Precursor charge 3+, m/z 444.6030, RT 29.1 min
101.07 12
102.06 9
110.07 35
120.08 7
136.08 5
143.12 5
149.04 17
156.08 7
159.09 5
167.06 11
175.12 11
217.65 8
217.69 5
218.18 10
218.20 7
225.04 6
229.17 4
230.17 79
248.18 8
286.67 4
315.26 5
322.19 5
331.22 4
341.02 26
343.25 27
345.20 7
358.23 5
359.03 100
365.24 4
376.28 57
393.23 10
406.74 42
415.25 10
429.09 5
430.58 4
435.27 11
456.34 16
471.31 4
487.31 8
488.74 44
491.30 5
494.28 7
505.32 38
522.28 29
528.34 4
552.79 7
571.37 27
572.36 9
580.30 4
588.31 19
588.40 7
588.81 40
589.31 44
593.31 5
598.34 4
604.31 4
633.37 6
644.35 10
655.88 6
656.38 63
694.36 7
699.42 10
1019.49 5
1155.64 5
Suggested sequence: [TMT6plex]-LLDQQEK[TMT6plex] 99%
Modifications: a TMT 6/10/11-plex tag on the N-terminus and a TMT 6/10/11-plex tag on K7 | Elemental formula: C53[13C]8H104N12[15N]2O18 | Calculated mass: 1330.7862 Da | Precursor mass error: +0.7 ppm | Explained intensity: 29% | Protein match: Solute carrier family 38 member 10 (Slc38a10, E9PT23) | Protein's organism: Rattus norvegicus | Observed mass: 1330.787 Da
Assignments: 230.17 [tag ion], 376.28 [y1+], 505.32 [y2+], 343.25 [b1+], 571.37 [b3+], 456.34 [b2+], 101.07 [immonium Q], 699.42 [b4+], 102.06 [immonium E], 487.31 [y2-H2O+], 633.37 [y3+], 315.26 [a1+]

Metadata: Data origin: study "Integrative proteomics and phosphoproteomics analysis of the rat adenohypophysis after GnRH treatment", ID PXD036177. The sample derives from Rattus norvegicus. Sample details: material: adenohypophysis; multiplexed conditions: negative control and GnRH (gonadorelin) treated. Digestion enzyme: trypsin. Precursors were fragmented using HCD; instrument: Q Exactive HF.